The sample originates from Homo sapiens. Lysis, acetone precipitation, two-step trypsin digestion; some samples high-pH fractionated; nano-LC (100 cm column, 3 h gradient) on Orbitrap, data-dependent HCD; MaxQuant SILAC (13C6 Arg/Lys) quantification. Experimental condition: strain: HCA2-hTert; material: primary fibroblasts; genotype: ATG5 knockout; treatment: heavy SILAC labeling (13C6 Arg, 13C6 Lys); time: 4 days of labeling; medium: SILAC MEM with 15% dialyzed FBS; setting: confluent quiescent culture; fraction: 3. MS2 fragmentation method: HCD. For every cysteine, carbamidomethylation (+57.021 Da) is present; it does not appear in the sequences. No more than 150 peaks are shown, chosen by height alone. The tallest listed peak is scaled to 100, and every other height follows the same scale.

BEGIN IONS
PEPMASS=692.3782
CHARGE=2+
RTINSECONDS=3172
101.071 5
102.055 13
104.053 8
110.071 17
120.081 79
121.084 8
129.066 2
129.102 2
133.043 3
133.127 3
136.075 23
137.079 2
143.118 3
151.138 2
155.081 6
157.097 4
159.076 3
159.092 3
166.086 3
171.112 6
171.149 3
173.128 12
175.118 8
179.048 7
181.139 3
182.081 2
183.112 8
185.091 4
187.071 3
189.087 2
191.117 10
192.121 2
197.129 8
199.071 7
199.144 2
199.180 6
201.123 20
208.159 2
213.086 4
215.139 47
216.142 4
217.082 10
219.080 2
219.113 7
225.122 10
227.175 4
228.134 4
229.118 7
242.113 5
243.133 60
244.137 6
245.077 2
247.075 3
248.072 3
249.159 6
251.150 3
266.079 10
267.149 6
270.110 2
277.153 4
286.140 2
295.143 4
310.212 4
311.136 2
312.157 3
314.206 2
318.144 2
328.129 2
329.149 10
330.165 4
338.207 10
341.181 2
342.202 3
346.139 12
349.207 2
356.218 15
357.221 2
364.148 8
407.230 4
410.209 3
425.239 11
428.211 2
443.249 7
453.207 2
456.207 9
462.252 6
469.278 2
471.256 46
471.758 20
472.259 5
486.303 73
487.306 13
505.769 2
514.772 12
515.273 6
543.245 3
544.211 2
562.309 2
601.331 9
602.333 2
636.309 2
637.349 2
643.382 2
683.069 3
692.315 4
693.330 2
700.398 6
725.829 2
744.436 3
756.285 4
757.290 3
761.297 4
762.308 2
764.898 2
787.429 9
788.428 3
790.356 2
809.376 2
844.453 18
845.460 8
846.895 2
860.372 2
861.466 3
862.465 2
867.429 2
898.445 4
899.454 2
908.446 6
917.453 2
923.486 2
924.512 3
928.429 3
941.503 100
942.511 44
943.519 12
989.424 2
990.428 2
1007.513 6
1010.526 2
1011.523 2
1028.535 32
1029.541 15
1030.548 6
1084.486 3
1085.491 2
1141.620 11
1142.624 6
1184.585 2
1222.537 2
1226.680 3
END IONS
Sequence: ELLSPGSVDPLTR (near certain, 99%)
Mods: none
Chemical formula: C60H102N16O21
Calculated monoisotopic mass: 1382.7405 Da
Precursor mass error: +0.9 ppm
Matched intensity: 63%
Bonds covered: 9 of 12
Source protein: Serpin B6 (SERPINB6, P35237)
Peak assignments: {"175.118": "y1", "486.303": "y4", "601.331": "y5", "700.398": "y6", "787.429": "y7", "844.453": "y8", "941.503": "y9", "471.256": "y9 2+", "1028.535": "y10", "514.772": "y10 2+", "1141.620": "y11", "243.133": "b2", "356.218": "b3", "443.249": "b4", "898.445": "b9", "469.278": "y4-NH3", "923.486": "y9-H2O", "462.252": "y9-H2O 2+", "1010.526": "y10-H2O", "505.769": "y10-H2O 2+", "562.309": "y11-H2O 2+", "225.122": "b2-H2O", "338.207": "b3-H2O", "425.239": "b4-H2O", "102.055": "a1", "215.139": "a2", "155.081": "internal-PG", "157.097": "internal-SP-CO", "173.128": "internal-LS-CO", "183.112": "internal-LS-H2O", "185.091": "internal-SP", "199.180": "internal-LL-CO", "201.123": "internal-LS", "213.086": "internal-DP", "227.175": "internal-LL", "242.113": "internal-SPG", "312.157": "internal-VDP", "314.206": "internal-LLS", "341.181": "internal-PGSV", "456.207": "internal-PGSVD", "216.142": "a2 M+1", "244.137": "b2 M+1", "357.221": "b3 M+1", "471.758": "y9 2+ M+1", "472.259": "y9 2+ M+2", "487.306": "y4 M+1", "515.273": "y10 2+ M+1", "602.333": "y5 M+1", "788.428": "y7 M+1", "845.460": "y8 M+1", "899.454": "b9 M+1", "942.511": "y9 M+1", "943.519": "y9 M+2", "1011.523": "y10-H2O M+1", "1029.541": "y10 M+1", "1030.548": "y10 M+2", "1142.624": "y11 M+1"}